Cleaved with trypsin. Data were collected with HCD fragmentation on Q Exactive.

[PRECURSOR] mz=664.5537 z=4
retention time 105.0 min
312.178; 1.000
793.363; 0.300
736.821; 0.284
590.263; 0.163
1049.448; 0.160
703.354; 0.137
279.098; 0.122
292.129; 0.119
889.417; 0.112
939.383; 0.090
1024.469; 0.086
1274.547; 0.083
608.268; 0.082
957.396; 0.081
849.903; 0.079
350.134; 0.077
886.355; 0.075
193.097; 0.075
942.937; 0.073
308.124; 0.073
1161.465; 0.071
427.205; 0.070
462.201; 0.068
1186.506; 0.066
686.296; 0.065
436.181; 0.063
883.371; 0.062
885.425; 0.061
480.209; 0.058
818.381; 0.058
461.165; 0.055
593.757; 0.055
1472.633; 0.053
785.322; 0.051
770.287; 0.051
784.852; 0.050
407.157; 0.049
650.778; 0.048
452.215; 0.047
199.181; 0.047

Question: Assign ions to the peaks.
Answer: 279.098 internal-YD; 292.129 internal-YQ; 308.124 internal-SGY; 312.178 y2; 350.134 internal-YDA; 407.157 internal-QYD; 427.205 y3; 436.181 internal-SGYQ; 452.215 a5; 462.201 b5-H2O; 480.209 b5; 590.263 y4; 593.757 y9²⁺; 608.268 b6; 650.778 y10²⁺; 686.296 y11²⁺; 703.354 y5; 736.821 y12²⁺; 784.852 y13-NH3²⁺; 793.363 y13²⁺; 818.381 y6; 849.903 y14²⁺; 885.425 y15²⁺; 886.355 b8; 889.417 y7; 939.383 b9-H2O; 942.937 y16²⁺; 957.396 b9; 1024.469 y17²⁺; 1049.448 y8; 1186.506 y9; 1472.633 y12

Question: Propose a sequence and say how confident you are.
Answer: TASGYQYDAIITANHC(+57.02)ADLYDHR
ID confidence: 99%

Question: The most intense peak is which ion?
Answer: The m/z 312.178 peak is y2, meaning the last 2 residues (HR), charge 1+.